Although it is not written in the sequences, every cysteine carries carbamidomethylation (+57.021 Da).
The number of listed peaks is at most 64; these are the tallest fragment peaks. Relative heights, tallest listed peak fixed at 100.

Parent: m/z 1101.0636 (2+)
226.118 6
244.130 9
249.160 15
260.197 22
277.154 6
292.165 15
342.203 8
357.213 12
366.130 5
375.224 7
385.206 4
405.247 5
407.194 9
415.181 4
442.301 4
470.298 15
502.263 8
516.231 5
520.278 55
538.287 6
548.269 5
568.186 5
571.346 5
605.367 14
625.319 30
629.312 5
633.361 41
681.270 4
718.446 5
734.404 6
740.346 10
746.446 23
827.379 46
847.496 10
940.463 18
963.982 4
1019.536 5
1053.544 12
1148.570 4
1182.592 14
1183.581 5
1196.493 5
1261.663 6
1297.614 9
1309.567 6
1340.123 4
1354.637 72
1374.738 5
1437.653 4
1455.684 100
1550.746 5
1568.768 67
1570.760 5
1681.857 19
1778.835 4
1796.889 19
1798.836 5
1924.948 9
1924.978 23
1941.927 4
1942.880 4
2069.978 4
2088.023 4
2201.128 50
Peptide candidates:
1) IYKDILTGDELISDSYDLK (0.99)
Elemental formula: C99H157N21O35; Theoretical neutral mass: 2200.1151 Da; Precursor mass error: -1.1 ppm; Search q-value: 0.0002; Taxon: Verticillium dahliae; Observed mass: 2200.113 Da
Peaks accounted for: 1455.684 = y13, 1354.637 = y12, 1568.768 = y14, 520.278 = b4, 2201.128 = precursor, 827.379 = y7, 633.361 = b5, 625.319 = y5, 1924.978 = y17, 746.446 = b6, 260.197 = y2, 1681.857 = y15, 1796.889 = y16, 940.463 = y8, 470.298 = int. KDIL, 249.160 = a2, 292.165 = int. YK, 1182.592 = y10, 605.367 = a5, 357.213 = y3-H2O, 1053.544 = y9, 740.346 = y6, 847.496 = b7, 407.194 = int. YKD, 244.130 = int. KD, 1297.614 = y11, 502.263 = b4-H2O, 342.203 = int. DIL, 375.224 = y3, 277.154 = b2, 538.287 = y4, 1261.663 = b11, 1019.536 = b9, 718.446 = a6, 366.130 = int. DSY, 1550.746 = y14-H2O, 1374.738 = b12, 405.247 = b3, 1148.570 = b10, 415.181 = int. GDEL, 1941.927 = b17, 2088.023 = y18

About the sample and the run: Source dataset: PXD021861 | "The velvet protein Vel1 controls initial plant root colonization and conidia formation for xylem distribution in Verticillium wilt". This sample is of Verticillium dahliae JR2 origin. Mycelium grown 72 h in potato dextrose medium; lysate GFP-Trap pull-down, glycine elution, chloroform-methanol precipitation, RapiGest, trypsin digestion, StageTip cleanup; nanoLC on PepMap C18 50 cm column, Q Exactive HF, HCD, label-free quantification. Conditions of this sample: strain: JR2; material: mycelium; medium: potato dextrose medium; time: 72 h growth; extract: GFP-Trap affinity pull-down. Protease: trypsin. The spectra were recorded on Q Exactive HF. Fragments with a clear isotope pattern were recalculated as singly charged ions.